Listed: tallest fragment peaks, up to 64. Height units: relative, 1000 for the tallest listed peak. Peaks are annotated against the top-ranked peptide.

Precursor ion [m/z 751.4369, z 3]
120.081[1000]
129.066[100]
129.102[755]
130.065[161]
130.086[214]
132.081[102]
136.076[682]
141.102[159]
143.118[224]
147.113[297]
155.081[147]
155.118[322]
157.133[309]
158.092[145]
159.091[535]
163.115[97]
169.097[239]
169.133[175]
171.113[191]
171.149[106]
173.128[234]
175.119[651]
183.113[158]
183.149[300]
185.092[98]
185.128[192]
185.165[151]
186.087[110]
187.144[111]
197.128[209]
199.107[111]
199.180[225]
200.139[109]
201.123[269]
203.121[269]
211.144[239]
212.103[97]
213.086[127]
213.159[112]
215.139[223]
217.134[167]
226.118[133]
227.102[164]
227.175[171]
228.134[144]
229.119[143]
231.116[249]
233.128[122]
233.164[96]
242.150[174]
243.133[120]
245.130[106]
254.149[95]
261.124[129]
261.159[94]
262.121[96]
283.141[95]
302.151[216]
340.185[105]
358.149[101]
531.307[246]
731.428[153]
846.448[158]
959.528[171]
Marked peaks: y(1)-NH3 = 158.09; y(1) = 175.12; a(2) = 203.12; b(2) = 231.12; b(3) = 302.15; y(4) = 531.31; y(6) = 731.43; y(7) = 846.45; y(8) = 959.53
Assignment: VMAIKPEILQGIIDTVPMKR (85%)
Mass error: +4.1 ppm | Intensity explained: 17% | Protein: 3-oxoacyl-[acyl-carrier-protein] reductase FabG (fabG_5, A0A080LSW6) | Neutral mass: 2251.289 Da | Order not fixed by the main ion series: V1-M2, I4-I12, T15-V16, P17-K19

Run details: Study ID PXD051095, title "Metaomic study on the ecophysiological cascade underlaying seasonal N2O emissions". Recorded for this sample: organism: wastewater treatment plant microbial community; extract: total protein, tryptic peptides. Protease for the digest: trypsin. Fragmentation: HCD; instrument: Q Exactive Plus.